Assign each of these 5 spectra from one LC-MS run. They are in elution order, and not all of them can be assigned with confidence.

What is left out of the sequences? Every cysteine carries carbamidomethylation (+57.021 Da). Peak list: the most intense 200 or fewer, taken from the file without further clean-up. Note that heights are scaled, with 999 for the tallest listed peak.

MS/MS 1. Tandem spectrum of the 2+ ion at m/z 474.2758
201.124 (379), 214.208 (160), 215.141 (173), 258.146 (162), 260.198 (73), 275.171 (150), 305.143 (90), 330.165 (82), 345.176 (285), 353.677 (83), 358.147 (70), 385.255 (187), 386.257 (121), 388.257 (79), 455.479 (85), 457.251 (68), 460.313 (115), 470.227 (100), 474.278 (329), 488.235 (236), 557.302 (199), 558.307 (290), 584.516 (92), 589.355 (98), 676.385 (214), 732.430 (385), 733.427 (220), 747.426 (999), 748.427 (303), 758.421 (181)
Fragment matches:
m/z 260.198: y2
m/z 460.313: y3
m/z 589.355: y4
m/z 676.385: y5
m/z 747.426: y6
m/z 201.124: b2
m/z 488.235: b5
m/z 470.227: b5-H2O
m/z 474.278: parent²⁺
m/z 258.146: int. VAS
m/z 330.165: int. EK[+72.0211]
m/z 748.427: y6 iso1
Rank 1: TVASEK[+72.0211]LK
Posterior probability: 75%

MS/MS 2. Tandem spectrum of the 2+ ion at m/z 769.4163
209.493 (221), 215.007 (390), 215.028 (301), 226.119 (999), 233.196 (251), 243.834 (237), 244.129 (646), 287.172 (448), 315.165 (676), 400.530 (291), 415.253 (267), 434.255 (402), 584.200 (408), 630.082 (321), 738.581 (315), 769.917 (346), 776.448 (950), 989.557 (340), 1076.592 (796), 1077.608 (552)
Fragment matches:
m/z 434.255: y3
m/z 776.448: y7
m/z 989.557: y9
m/z 1076.592: y10
m/z 244.129: b3
m/z 315.165: b4
m/z 226.119: b3-H2O
m/z 287.172: a4
Rank 1: ATAAFSNVGTAISK[+72.0211]K
Posterior probability: 40%

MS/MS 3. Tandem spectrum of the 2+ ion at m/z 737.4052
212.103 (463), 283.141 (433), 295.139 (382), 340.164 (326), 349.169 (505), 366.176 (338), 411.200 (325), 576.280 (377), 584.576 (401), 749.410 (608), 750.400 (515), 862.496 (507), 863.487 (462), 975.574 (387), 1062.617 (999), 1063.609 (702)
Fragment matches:
m/z 349.169: y3
m/z 749.410: y6
m/z 862.496: y7
m/z 975.574: y8
m/z 1062.617: y9
m/z 340.164: b4
m/z 411.200: b5
m/z 212.103: int. PN
m/z 283.141: int. PNA
Rank 1: AGPNASIISLK[+72.0211]SDK via the M+1 peak
Posterior probability: 40%

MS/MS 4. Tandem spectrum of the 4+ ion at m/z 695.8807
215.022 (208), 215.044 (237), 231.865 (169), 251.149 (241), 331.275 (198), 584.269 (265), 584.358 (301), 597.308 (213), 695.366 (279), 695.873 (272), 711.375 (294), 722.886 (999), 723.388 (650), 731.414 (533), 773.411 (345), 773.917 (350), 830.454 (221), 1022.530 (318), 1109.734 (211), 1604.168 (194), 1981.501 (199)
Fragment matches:
m/z 731.414: y7
m/z 722.886: y14²⁺
m/z 773.411: y15²⁺
m/z 251.149: b2
m/z 597.308: b6
m/z 1022.530: b10
m/z 723.388: y14²⁺ iso1
m/z 773.917: y15²⁺ iso1
Rank 1: HLSASTPK[+72.0211]AGVLTPPDLGPHPPPPAPR via the M+1 peak
Posterior probability: 40%

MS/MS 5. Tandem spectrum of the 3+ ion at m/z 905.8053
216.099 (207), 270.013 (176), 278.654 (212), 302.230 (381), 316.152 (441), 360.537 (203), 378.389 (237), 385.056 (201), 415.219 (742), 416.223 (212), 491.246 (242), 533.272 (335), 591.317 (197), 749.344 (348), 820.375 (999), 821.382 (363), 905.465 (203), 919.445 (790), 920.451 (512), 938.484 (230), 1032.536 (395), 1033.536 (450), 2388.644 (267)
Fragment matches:
m/z 533.272: y4
m/z 749.344: y6
m/z 820.375: y7
m/z 919.445: y8
m/z 1032.536: y9
m/z 316.152: b2
m/z 415.219: b3
m/z 1033.536: b19²⁺
m/z 591.317: b5-H2O
m/z 216.099: int. NT
m/z 416.223: b3 iso1
m/z 821.382: y7 iso1
m/z 920.451: y8 iso1
Rank 1: K[+72.0211]DVPPSINTTNIDTLLVATDQTER via the M+2 peak
Posterior probability: 40%

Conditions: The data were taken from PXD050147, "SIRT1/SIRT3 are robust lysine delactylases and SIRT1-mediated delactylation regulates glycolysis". Origin (species): Homo sapiens. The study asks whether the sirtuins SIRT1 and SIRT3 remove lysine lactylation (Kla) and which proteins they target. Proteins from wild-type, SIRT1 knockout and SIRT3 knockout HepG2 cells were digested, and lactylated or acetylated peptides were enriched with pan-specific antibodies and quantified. Recorded for this sample: strain: HepG2; material: cells; health: hepatoblastoma; genotype: wild type; extract: lysine lactylation peptide enrichment (pan anti-Kla). The digest was prepared with trypsin. MS instrument: Q Exactive HF | fragmentation: HCD.